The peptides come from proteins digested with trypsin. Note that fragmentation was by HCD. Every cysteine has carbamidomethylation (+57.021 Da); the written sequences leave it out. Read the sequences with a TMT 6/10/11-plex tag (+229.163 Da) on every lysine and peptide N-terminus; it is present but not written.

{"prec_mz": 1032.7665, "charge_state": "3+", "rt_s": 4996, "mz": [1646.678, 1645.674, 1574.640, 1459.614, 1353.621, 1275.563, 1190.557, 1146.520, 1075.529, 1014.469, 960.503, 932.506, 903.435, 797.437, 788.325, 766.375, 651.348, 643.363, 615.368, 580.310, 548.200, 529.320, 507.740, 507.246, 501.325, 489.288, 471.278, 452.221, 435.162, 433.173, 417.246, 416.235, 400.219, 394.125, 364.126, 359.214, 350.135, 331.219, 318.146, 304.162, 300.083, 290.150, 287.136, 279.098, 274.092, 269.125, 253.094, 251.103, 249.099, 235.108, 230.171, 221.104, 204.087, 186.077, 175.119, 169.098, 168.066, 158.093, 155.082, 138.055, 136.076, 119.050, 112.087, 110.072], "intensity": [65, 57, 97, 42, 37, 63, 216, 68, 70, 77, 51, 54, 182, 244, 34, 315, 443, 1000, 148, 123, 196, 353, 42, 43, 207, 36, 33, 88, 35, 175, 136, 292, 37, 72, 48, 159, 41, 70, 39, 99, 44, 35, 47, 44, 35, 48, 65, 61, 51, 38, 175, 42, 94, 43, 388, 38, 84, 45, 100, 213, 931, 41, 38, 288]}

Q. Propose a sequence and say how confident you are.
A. EGINPGYDDYADS(ph)DEDQHDAYLER
Reliability: confident

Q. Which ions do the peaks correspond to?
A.
m/z 110.072: imm H
m/z 112.087: imm R-NH3
m/z 136.076: imm Y
m/z 155.082: int(PG)
m/z 158.093: y1-NH3
m/z 175.119: y1
m/z 230.171: intact tag
m/z 235.108: int(YA)
m/z 251.103: int(YD-CO)
m/z 253.094: int(HD)
m/z 269.125: int(NPG)
m/z 279.098: int(YD)
m/z 287.136: y2-NH3
m/z 304.162: y2
m/z 318.146: int(PGY)
m/z 331.219: a1
m/z 350.135: int(DYA)
m/z 359.214: b1
m/z 394.125: int(YDD)
m/z 400.219: y3-NH3
m/z 416.235: b2
m/z 417.246: y3
m/z 433.173: int(PGYD)
m/z 452.221: y7²⁺
m/z 501.325: a3
m/z 507.246: y8-H2O²⁺
m/z 507.740: y8-NH3²⁺
m/z 529.320: b3
m/z 548.200: int(PGYDD)
m/z 580.310: y4
m/z 615.368: a4
m/z 643.363: b4
m/z 651.348: y5
m/z 766.375: y6
m/z 797.437: b6
m/z 903.435: y7
m/z 932.506: a7
m/z 960.503: b7
m/z 1014.469: y8-NH3
m/z 1075.529: b8
m/z 1146.520: y9
m/z 1190.557: b9
m/z 1275.563: y10
m/z 1353.621: b10
m/z 1459.614: y12-H3PO4
m/z 1574.640: y13-H3PO4
m/z 1645.674: y14-H3PO4
m/z 1646.678: y14-H3PO4+i

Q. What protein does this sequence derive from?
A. FACT complex subunit SSRP1 (Ssrp1, Q08943), residues 432 to 455.